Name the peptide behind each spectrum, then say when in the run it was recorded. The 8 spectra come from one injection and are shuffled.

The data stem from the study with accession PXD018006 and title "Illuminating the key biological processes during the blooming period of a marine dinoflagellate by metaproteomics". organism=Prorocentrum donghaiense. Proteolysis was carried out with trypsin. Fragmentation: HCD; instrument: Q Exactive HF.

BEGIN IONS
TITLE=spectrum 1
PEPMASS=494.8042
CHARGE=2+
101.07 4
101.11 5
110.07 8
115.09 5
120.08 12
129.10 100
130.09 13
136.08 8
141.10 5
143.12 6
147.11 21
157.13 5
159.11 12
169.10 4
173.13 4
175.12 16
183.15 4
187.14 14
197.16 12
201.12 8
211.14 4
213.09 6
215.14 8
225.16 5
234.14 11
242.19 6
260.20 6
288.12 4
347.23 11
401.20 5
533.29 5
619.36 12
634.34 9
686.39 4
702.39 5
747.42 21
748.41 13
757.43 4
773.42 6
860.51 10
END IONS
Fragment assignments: 147.11: y1, 234.14: y2, 347.23: y3, 533.29: y5, 634.34: y6, 747.42: y7, 860.51: y8, 242.19: b2, 129.10: y1-H2O, 130.09: y1-NH3, 225.16: b2-NH3, 101.11: a1, 288.12: int TAD, 401.20: int LTAD
Assignment: KLLTADLSK [99%]
RT: 22.0 min

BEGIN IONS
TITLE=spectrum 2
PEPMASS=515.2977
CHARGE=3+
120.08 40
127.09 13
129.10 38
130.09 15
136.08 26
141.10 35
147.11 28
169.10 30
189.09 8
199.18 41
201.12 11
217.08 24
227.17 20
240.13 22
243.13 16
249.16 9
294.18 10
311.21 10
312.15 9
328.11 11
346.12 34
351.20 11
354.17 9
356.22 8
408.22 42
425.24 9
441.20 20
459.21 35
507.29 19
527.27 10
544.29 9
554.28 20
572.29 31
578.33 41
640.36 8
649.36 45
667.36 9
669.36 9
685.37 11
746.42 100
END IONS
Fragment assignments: 147.11: y1, 294.18: y2, 351.20: y3, 408.22: y4, 507.29: y5, 578.33: y6, 649.36: y7, 746.42: y8, 227.17: b2, 572.29: b5, 685.37: b6, 129.10: y1-H2O, 130.09: y1-NH3, 425.24: b4-H2O, 554.28: b5-H2O, 667.36: b6-H2O, 199.18: a2, 544.29: a5, 141.10: int PA-CO, 169.10: int PA, 189.09: int SE-CO, 201.12: int LS, 217.08: int SE, 240.13: int PAA, 243.13: int EL, 328.11: int SEE-H2O, 346.12: int SEE, 356.22: int ELL, 459.21: int LSEE, 120.08: immonium F
Assignment: LLSEELLPAAVGGFK [99%]
RT: 49.4 min

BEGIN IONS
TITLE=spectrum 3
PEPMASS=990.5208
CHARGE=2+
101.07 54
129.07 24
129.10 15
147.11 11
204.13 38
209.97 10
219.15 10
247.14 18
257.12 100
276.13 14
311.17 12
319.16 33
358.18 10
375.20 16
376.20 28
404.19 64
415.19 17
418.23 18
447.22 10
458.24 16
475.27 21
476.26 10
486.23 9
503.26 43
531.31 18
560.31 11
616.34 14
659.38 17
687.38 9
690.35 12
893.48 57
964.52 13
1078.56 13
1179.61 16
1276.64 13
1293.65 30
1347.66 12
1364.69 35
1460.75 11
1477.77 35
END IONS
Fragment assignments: 147.11: y1, 204.13: y2, 319.16: y3, 418.23: y4, 531.31: y5, 659.38: y6, 893.48: y8, 964.52: y9, 1078.56: y10, 1179.61: y11, 1293.65: y12, 1364.69: y13, 1477.77: y14, 129.07: b2, 257.12: b3, 404.19: b4, 503.26: b5, 616.34: b6, 687.38: b7, 129.10: y1-H2O, 1276.64: y12-NH3, 1347.66: y13-NH3, 1460.75: y14-NH3, 101.07: a2, 376.20: a4, 475.27: a5, 219.15: int FV-CO, 247.14: int FV, 276.13: int QF, 375.20: int QFV, 476.26: int PHQL, 690.35: int PHQLVD
Assignment: GAQFVLANTNAPHQLVDGK [99%]
RT: 33.3 min

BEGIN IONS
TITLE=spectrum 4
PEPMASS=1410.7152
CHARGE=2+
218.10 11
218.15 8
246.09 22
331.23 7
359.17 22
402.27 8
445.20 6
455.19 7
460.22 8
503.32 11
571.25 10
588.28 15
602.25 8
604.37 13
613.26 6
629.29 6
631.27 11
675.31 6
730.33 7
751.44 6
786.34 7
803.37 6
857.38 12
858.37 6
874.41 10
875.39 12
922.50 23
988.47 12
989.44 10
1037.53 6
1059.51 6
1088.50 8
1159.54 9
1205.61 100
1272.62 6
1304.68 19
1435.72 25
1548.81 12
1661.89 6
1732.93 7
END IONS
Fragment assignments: 218.15: y2, 331.23: y3, 402.27: y4, 503.32: y5, 604.37: y6, 751.44: y7, 922.50: y9, 1037.53: y10, 1205.61: y12, 1304.68: y13, 1435.72: y14, 1548.81: y15, 1661.89: y16, 1732.93: y17, 246.09: b2, 359.17: b3, 460.22: b4, 588.28: b6, 675.31: b7, 803.37: b8, 874.41: b9, 1088.50: b11, 1159.54: b12, 1272.62: b13, 571.25: b6-NH3, 786.34: b8-NH3, 857.38: b9-NH3, 218.10: a2, 455.19: int PADGN, 602.25: int PADGNF
Assignment: NMITGASQADVALIMVPADGNFTTAIAK [99%]
RT: 53.0 min

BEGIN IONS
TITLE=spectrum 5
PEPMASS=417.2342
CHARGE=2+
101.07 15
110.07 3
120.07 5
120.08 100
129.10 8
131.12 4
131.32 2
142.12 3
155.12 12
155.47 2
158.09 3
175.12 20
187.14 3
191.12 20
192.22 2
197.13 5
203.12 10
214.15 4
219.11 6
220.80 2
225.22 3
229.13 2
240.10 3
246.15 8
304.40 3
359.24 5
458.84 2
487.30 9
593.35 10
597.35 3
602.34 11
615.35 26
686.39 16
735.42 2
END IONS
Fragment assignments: 175.12: y1, 246.15: y2, 359.24: y3, 487.30: y4, 615.35: y5, 686.39: y6, 219.11: b2, 158.09: y1-NH3, 229.13: y2-NH3, 191.12: a2, 101.07: immonium Q, 120.08: immonium F
Assignment: FAQQLAR [99%]
RT: 17.7 min

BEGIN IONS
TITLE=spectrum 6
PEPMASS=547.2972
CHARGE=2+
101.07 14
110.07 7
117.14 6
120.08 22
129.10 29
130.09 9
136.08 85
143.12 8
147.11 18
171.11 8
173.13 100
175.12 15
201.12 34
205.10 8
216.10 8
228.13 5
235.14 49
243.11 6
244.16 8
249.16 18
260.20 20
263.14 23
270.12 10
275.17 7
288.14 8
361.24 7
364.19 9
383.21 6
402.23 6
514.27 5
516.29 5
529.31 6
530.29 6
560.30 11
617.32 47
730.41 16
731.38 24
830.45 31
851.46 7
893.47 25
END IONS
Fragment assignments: 147.11: y1, 275.17: y3, 560.30: y6, 617.32: y7, 730.41: y8, 893.47: y9, 201.12: b2, 364.19: b3, 129.10: y1-H2O, 130.09: y1-NH3, 516.29: b5-H2O, 173.13: a2, 143.12: int LG-CO, 171.11: int LG, 235.14: int VY-CO, 263.14: int VY, 136.08: immonium Y
Assignment: TVYLGPSTGAK [99%]
RT: 22.0 min

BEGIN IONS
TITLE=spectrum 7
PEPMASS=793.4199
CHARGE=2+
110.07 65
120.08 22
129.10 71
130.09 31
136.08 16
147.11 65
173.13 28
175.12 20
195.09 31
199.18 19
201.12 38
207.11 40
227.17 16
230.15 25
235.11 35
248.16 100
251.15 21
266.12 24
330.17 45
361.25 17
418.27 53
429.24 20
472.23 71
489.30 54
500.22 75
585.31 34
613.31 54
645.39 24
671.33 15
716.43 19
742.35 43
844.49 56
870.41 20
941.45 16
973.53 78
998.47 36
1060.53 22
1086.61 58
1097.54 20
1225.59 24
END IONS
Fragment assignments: 147.11: y1, 248.16: y2, 361.25: y3, 418.27: y4, 489.30: y5, 645.39: y7, 716.43: y8, 844.49: y10, 973.53: y11, 1086.61: y12, 235.11: b2, 500.22: b5, 613.31: b6, 742.35: b7, 870.41: b9, 941.45: b10, 998.47: b11, 1097.54: b12, 1225.59: b14, 129.10: y1-H2O, 130.09: y1-NH3, 230.15: y2-H2O, 207.11: a2, 472.23: a5, 585.31: a6, 195.09: int GH, 251.15: int HL, 266.12: int AGH, 110.07: immonium H, 120.08: immonium F
Assignment: SFAGHLEGAAGVAGLTK [99%]
RT: 33.4 min

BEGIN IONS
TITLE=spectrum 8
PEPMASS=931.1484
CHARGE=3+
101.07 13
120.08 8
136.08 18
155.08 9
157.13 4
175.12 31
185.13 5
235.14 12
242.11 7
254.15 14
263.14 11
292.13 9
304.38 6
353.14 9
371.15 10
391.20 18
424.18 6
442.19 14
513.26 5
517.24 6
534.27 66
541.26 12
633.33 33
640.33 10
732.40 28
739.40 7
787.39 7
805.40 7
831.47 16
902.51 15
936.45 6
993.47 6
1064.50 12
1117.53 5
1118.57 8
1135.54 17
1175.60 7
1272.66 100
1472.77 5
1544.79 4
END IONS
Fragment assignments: 175.12: y1, 534.27: y4, 732.40: y6, 831.47: y7, 902.51: y8, 1175.60: y11, 1272.66: y12, 1472.77: y14, 263.14: b2, 391.20: b3, 805.40: b7, 936.45: b8, 993.47: b9, 1064.50: b10, 1135.54: b11, 517.24: y4-NH3, 787.39: b7-H2O, 1117.53: b11-H2O, 235.14: a2, 155.08: int PG, 157.13: int AI-CO, 185.13: int AI, 242.11: int PGS, 292.13: int YQ, 442.19: int PGSEA, 541.26: int PGSEAV, 101.07: immonium Q, 120.08: immonium F, 136.08: immonium Y
Assignment: VYQLETAMGAAIASLPGSEAVVVPFDR [99%]
RT: 55.1 min